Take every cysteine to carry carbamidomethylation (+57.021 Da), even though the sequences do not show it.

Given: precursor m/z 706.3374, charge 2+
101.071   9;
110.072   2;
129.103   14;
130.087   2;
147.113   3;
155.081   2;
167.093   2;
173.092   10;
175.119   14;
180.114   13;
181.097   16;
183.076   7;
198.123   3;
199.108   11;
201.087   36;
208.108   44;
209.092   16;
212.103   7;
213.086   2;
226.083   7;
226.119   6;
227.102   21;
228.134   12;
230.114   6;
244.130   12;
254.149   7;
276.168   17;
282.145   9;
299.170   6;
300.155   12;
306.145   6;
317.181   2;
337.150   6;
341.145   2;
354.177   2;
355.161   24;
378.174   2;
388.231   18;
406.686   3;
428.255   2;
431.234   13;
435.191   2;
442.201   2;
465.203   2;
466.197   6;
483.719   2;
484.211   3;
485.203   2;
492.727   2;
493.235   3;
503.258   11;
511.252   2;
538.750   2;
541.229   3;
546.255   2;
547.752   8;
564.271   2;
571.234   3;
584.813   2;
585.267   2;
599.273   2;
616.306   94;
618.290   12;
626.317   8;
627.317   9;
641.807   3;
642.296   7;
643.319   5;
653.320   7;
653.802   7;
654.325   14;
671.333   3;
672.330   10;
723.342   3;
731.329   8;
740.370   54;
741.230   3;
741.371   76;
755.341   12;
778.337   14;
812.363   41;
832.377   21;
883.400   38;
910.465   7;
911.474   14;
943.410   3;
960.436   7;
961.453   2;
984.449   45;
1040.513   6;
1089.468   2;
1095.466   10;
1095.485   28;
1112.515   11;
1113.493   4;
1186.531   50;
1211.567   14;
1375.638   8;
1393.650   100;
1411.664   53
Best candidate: EAVQTAGHDDNVR, probability 0.90
Modifications: none
Chemical formula: C56H90N20O23
Theoretical neutral mass: 1410.6488 Da
Precursor mass error: +8.1 ppm
Explained intensity: 29%
Backbone bonds with an ion: 11 of 12
Source protein: Uncharacterized protein (BJF96_g3404, A0A2J8FMB7)
Position in protein: 242-254
Observed mass: 1410.660 Da
Assignments: 984.45 y9, 812.36 y7, 883.40 y8, 201.09 b2, 1095.49 y10-NH3, 388.23 y3, 175.12 y1, 1211.57 y11, 755.34 y6, 618.29 y5, 300.16 b3, 503.26 y4, 1112.52 y10, 173.09 a2, 101.07 imm(Q), 282.15 b3-H2O, 547.75 y10-H2O^2, 183.08 b2-H2O, 212.10 int(TAG-H2O), 230.11 int(TAG), 299.17 int(AVQ), 484.21 y9-NH3^2, 641.81 y12^2, 406.69 y7^2, 492.73 y9^2, 511.25 b5-H2O, 378.17 y6^2, 442.20 y8^2, 483.72 y9-H2O^2, 110.07 imm(H)

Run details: The sample derives from Verticillium dahliae JR2. Sample conditions: strain: JR2; material: mycelium; medium: simulated xylem medium; time: 2 days; extract: GFP pull-down eluate. Proteolysis: trypsin. These spectra were measured on Q Exactive HF. The peak lists were processed by MaxQuant, which moves fragments of known charge to their 1+ m/z.